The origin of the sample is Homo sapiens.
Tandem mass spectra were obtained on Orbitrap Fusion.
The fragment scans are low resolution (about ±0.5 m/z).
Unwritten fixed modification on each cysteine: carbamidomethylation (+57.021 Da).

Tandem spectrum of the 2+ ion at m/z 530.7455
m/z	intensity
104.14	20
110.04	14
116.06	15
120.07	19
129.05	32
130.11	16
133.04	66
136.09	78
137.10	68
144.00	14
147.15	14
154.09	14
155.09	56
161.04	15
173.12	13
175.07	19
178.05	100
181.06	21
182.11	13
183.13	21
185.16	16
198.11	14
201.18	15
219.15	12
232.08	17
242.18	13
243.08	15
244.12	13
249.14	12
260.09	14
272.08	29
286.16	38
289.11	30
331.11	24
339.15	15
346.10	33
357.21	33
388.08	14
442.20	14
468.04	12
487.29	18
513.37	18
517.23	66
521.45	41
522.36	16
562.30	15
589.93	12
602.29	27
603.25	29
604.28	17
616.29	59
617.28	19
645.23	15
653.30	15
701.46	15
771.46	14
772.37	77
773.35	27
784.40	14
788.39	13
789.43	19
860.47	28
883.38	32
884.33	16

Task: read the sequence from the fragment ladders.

A precursor at m/z 530.7455 with charge 2+ means a neutral mass of 1059.476 Da.

The y series is read from the C-terminus and starts from water plus a proton (19.018):
y? 155.09: +136.07 = unidentified residues
y? 286.16: +131.07 = M
y? 357.21: +71.05 = A
y? 517.23: +160.02 = C(+57.02)
y? 616.29: +99.06 = V
y? 772.37: +156.08 = tentatively R, or G + V, order unknown
Whole peptide (MH+) minus the last y ion: 288.11 = tentatively C(+57.02) + K/Q, order unknown

Take a proton (1.007) as the start and read the b series from the N-terminus:
b2 289.11: +288.10 = tentatively C(+57.02) + K/Q, order unknown
b3 346.10: +56.99 = G

Between the cleavages of b 346.10 and y 616.29, by the precursor mass: 99.10 = V

Sequence with mass gaps: (288.10 Da)GVVCAM(136.07 Da).

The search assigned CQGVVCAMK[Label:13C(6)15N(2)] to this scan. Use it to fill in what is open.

288.10: C[Carbamidomethyl]Q, 288.089 by calculation
136.07: K[Label:13C(6)15N(2)], 136.109 by calculation
The whole peptide comes to 1059.475 Da, against 1059.476 measured.

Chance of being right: 0.99
What each peak is: 155.09 = y(1); 286.16 = y(2); 357.21 = y(3); 517.23 = y(4); 616.29 = y(5); 772.37 = y(7); 289.11 = b(2); 346.10 = b(3); 339.15 = y(3)-H2O; 272.08 = b(2)-NH3; 133.04 = a(1); 521.45 = precursor-H2O^2; 104.14 = imm M; 617.28 = y(5)+i; 773.35 = y(7)+i